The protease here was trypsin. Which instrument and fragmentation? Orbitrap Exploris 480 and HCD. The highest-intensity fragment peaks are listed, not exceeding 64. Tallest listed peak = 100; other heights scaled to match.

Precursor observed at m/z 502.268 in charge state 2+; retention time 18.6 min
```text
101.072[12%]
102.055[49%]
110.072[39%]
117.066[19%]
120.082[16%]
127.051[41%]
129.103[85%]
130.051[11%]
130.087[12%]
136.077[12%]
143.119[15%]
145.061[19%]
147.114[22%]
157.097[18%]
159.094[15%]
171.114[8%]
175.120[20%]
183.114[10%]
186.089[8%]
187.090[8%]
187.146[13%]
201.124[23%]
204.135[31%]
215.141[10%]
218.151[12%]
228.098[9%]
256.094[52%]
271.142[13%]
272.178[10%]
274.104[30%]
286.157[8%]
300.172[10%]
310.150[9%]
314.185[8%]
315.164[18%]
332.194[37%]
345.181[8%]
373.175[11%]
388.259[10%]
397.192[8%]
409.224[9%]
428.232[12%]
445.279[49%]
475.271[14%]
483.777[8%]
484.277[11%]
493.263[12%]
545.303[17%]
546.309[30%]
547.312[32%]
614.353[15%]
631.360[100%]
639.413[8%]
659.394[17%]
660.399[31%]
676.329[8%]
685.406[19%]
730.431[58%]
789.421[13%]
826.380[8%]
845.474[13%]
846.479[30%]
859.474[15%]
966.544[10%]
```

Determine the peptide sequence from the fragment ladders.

For the precursor at m/z 502.268 in charge state 2+, the neutral mass is 1002.521 Da.

Stepping through the y ions from the C-terminus, beginning from water plus a proton (19.018):
y1 147.114: +128.096 = K
y2 204.135: +57.021 = G
y3 332.194: +128.059 = Q
y4 445.279: +113.085 = L/I
y5 631.360: +186.081 = W
y6 730.431: +99.071 = V
y7 859.474: +129.043 = E
Remainder from the last y ion to MH+: 144.05 = a gap that fits G + S (order open)

b ladder, read from the N-terminal end, beginning with a proton (1.007):
b2 145.061: +144.054 = a gap that fits G + S (order open)
b3 274.104: +129.043 = E
b4 373.175: +99.071 = V

That gives <144.054>EVWLQGK; these steps do not settle the rest. Mass does not tell L from I, so L stands for either.

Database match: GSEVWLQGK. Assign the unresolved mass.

GS weighs 144.053, for the gap of 144.054.
Its calculated mass is 1002.513 Da, and the precursor gives 1002.521.

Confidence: very strong
What each peak is: imm Q (101.072), imm E (102.055), a2 (117.066), b2-H2O (127.051), y1-H2O (129.103), y1-NH3 (130.087), b2 (145.061), y1 (147.114), imm W (159.094), internal-QG (186.089), y2 (204.135), b3-H2O (256.094), internal-WL-CO (272.178), b3 (274.104), internal-VW (286.157), internal-WL (300.172), y3-H2O (314.185), y3-NH3 (315.164), y3 (332.194), a4 (345.181), b4 (373.175), internal-WLQ (428.232), y4 (445.279), precursor-H2O²⁺ (493.263), y5 (631.360), y6 (730.431), y7 (859.474)